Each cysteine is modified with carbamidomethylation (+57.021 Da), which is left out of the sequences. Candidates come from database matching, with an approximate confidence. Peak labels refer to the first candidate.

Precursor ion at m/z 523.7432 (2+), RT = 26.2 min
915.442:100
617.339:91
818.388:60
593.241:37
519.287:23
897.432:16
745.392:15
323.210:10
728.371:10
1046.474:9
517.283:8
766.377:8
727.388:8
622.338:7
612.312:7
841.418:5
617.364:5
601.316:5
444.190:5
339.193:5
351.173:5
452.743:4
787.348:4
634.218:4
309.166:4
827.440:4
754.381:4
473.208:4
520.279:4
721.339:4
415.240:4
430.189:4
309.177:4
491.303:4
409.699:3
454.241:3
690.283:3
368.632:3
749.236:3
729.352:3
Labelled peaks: internal PPK (323.210); y8(2+) (409.699); internal PAMSG (444.190); y6 (593.241); b6 (622.338); y7 (721.339); y8 (818.388); b9 (897.432); y9 (915.442)
Likeliest peptide: MPPKPAMSGM 99%
Modified residues: none; Explained intensity: 47%; Organism: Caulobacter vibrioides; Observed mass: 1045.472 Da; Termini: one end was not made by the enzyme; Order taken from the database: P5-A6, M7-G9

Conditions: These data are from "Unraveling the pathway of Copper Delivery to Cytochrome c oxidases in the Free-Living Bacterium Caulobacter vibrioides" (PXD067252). The sample is from Caulobacter vibrioides NA1000. Recorded for this sample: strain: NA1000; material: whole cells. Digest: trypsin. Spectrometer: timsTOF Pro.